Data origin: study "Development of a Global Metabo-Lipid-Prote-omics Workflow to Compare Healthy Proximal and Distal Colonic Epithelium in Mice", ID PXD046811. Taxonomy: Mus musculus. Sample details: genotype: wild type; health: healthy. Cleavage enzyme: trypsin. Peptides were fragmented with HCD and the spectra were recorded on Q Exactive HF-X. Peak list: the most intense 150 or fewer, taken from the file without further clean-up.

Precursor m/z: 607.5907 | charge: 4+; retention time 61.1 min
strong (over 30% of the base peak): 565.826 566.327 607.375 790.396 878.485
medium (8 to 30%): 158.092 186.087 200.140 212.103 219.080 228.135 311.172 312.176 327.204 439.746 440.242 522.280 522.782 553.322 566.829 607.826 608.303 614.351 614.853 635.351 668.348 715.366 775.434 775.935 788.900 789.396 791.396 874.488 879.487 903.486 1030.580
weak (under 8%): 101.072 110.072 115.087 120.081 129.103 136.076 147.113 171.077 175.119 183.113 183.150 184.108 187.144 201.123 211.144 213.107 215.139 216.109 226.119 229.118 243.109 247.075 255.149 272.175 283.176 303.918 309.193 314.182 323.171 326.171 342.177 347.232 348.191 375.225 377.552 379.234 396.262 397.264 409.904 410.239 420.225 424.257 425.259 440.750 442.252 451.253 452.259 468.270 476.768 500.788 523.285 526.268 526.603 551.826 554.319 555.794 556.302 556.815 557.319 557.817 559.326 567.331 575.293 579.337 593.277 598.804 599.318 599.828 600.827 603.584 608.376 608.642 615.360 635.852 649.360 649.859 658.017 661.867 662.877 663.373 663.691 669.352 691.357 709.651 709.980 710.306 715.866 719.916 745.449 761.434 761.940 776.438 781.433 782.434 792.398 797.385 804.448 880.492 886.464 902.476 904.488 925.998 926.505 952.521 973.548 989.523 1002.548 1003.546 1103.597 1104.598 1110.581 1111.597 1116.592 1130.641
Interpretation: NLVLHTARPGAPPPQPLDLQHR
ID confidence: 0.99
Modified residues: none; Formula: C108H175N35O29; Error: +1.7 ppm; Matched intensity: 48%; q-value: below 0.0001; Protein: Basement membrane-specific heparan sulfate proteoglycan core protein (Hspg2, Q05793); Observed mass: 2426.334 Da; Order taken from the database: N1-L2, L4-H5, T6-A11, P14-Q15, L19-H21
Fragment assignments:
* 175.12 = y1
* 553.32 = y4
* 668.35 = y5
* 781.43 = y6
* 878.49 = y7
* 439.75 = y7++
* 1103.60 = y9
* 649.36 = y11++
* 926.00 = y17++
* 228.14 = b2
* 327.20 = b3
* 1130.64 = b11
* 565.83 = b11++
* 377.55 = b11+++
* 614.35 = b12++
* 409.90 = b12+++
* 662.88 = b13++
* 442.25 = b13+++
* 775.43 = b15++
* 158.09 = y1-NH3
* 989.52 = y8-NH3
* 309.19 = b3-H2O
* 556.82 = b11-H2O++
* 200.14 = a2
* 183.15 = int. PL-CO
* 201.12 = int. LD-CO
* 211.14 = int. PL
* 226.12 = int. PQ
* 229.12 = int. LD
* 323.17 = int. PPQ
* 326.17 = int. PLD
* 420.23 = int. PPPQ
* 101.07 = immonium Q
* 110.07 = immonium H
* 410.24 = b12+++ isotope
* 566.33 = b11++ isotope
* 566.83 = b11++ 2nd isotope
* 567.33 = b11++ 3rd isotope
* 614.85 = b12++ isotope
* 615.36 = b12++ 2nd isotope
* 649.86 = y11++ isotope
* 663.37 = b13++ isotope
* 669.35 = y5 isotope
* 775.94 = b15++ isotope
* 776.44 = b15++ 2nd isotope
* 782.43 = y6 isotope
* 879.49 = y7 isotope
* 880.49 = y7 2nd isotope
* 926.51 = y17++ isotope
* 1104.60 = y9 isotope
Probably mixed in: NAGVEGSLIVEK, charge 2, m/z 608.33; its peaks: y1 147.11, b2 186.09, b3 243.11, b4 342.18, y3 375.23, y7 745.45, y8 874.49, y10 1030.58